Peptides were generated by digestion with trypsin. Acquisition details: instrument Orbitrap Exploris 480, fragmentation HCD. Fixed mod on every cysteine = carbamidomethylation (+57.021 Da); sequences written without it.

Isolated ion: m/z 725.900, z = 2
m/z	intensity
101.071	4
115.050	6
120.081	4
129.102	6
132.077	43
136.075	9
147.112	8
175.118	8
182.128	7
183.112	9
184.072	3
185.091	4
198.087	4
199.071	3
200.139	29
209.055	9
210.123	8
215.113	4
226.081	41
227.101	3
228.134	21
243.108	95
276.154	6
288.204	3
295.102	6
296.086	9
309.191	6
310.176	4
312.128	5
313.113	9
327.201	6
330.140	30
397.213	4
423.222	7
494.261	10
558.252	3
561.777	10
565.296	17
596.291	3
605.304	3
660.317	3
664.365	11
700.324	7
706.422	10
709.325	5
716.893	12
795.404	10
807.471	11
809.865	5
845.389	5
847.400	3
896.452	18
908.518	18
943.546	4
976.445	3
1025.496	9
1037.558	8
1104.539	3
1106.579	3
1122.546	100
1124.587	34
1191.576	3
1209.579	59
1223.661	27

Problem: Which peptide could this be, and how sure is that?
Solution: QVVSETTGTFIIR (confidence 99%)

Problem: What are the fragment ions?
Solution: 1124.587: y_10 | 200.139: a_2 | 1223.661: y_11 | 228.134: b_2 | 908.518: y_8 | 716.893: p-H2O^2 | 807.471: y_7 | 706.422: y_6 | 210.123: b_2-H2O | 1037.558: y_9 | 175.118: y_1 | 309.191: b_3-H2O | 327.201: b_3 | 310.176: b_3-NH3 | 120.081: imm. F | 101.071: a_1 | 288.204: y_2 | 1106.579: y_10-H2O
Another precursor seems to contribute: NQSPETMVAAFEK (2+), giving 147.112: y_1 | 243.108: b_2 | 276.154: y_2 | 330.140: b_3 | 423.222: y_3 | 494.261: y_4 | 565.296: y_5 | 664.365: y_6 | 795.404: y_7 | 896.452: y_8 | 1025.496: y_9 | 1122.546: y_10 | 1209.579: y_11